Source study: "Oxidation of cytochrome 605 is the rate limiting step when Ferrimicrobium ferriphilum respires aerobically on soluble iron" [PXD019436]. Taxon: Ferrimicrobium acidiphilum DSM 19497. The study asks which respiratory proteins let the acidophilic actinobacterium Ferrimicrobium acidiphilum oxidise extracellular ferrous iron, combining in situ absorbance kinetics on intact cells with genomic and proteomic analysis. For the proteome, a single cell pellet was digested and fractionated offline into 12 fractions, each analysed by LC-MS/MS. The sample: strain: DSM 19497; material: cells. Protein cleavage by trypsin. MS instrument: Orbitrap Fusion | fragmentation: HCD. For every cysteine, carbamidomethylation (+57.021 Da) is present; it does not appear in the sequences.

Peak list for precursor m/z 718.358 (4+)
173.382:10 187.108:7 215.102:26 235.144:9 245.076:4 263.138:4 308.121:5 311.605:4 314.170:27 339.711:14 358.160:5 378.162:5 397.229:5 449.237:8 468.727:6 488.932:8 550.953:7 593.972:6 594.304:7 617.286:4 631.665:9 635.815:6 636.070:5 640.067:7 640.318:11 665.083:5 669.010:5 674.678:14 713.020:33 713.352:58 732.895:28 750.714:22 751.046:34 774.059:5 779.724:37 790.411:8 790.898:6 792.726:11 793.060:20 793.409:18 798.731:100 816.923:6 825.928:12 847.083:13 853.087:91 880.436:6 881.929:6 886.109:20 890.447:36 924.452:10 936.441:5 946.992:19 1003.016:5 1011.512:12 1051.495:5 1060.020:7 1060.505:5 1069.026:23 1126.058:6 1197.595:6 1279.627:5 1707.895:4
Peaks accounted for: 798.731 (y21^3), 853.087 (y22^3), 713.352 (y18^3 M+1), 779.724 (y20^3), 890.447 (y15^2), 751.046 (y19^3 M+1), 713.020 (y18^3), 732.895 (y12^2), 314.170 (b3), 215.102 (b2), 1069.026 (y18^2), 750.714 (y19^3), 886.109 (y23^3), 946.992 (y16^2), 339.711 (y5^2), 674.678 (y17^3), 1011.512 (y17^2), 825.928 (y14^2), 640.318 (y22^4 M+1), 924.452 (y24^3), 631.665 (y16^3), 235.144 (int VY-28), 790.411 (y13^2), 488.932 (y12^3), 594.304 (y15^3 M+1), 640.067 (y22^4), 550.953 (y14^3), 187.108 (a2), 1060.020 (y18-18^2), 1197.595 (y21^2), 881.929 (y15-17^2), 816.923 (y14-18^2), 593.972 (y15^3), 358.160 (int LDE), 1060.505 (y18-17^2), 397.229 (y6^2), 245.076 (int DE), 263.138 (int VY)
Leading candidate: VDVYGSLDEIEADFGVRPDDLHRPR
Confidence: 0.99
Other possibilities: none
Modifications: none
Elemental formula: C125H192N36O42
Bonds covered: 15 of 24
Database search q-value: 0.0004
From protein: Isoleucine--tRNA ligase (ileS, A0A0D8FWJ5)